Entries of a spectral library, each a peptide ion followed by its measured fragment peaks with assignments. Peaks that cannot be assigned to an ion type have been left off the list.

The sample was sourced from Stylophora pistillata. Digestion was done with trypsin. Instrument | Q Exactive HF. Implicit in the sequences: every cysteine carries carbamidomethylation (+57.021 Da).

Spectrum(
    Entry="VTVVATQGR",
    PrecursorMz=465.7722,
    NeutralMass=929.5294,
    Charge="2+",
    productMz=np.array([171.15,173.13,175.12,183.11,199.14,201.12,214.13,232.14,282.18,461.24,532.28,631.35,730.42,831.46]),
    intensity=np.array([24.6,50.5,27.3,32.6,7.2,40.3,15.8,6.3,47.5,23.4,96.6,100.0,86.4,18.5]),
    ann=["internal VV-CO","a2","y1","b2-H2O","internal VV","b2","y2-H2O","y2","b3-H2O","y4","y5","y6","y7","y8"]
)
Posterior probability: 99%